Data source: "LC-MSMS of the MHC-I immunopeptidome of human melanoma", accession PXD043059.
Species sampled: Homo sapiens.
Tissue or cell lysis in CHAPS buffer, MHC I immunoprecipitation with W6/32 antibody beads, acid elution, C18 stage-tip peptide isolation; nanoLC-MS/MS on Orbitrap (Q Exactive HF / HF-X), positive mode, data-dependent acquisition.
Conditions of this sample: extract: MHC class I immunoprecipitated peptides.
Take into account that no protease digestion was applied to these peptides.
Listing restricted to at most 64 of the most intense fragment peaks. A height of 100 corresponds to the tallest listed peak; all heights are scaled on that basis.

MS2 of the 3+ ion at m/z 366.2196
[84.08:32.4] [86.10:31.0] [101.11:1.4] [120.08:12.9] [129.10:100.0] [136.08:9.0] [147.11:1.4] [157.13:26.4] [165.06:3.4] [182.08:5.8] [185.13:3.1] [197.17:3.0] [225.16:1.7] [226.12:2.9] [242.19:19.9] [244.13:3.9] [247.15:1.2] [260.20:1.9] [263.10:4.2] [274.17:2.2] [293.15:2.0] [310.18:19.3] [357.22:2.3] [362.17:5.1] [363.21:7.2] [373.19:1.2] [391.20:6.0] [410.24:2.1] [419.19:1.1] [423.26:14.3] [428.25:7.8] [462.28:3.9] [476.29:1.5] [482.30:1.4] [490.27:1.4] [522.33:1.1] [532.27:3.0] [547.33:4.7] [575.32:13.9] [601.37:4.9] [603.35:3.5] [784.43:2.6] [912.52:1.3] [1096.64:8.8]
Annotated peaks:
mz,ion
182.08,y1 +Y
310.18,y2 +K
423.26,y3 +L
522.33,y4 +V
784.43,y6 +DF
912.52,y7 +K
185.13,b2 +AI
428.25,b4 +KD
575.32,b5 +F
293.15,y2-NH3
410.24,b4-H2O
157.13,a2
547.33,a5
1096.64,precursor
357.22,int IKD
362.17,int DFV
391.20,int KDF
490.27,int KDFV
84.08,imm K-NH3
86.10,imm L/I
101.11,imm K
120.08,imm F
136.08,imm Y
Top hit: AIKDFVLKY, almost certain
Monoisotopic mass: 1095.6328 Da | Precursor mass error: +3.8 ppm | Explained intensity: 55% | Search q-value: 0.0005 | Source protein: Protein disulfide-isomerase A4 (PDIA4, P13667) | Order not fixed by the main ion series: A1-I2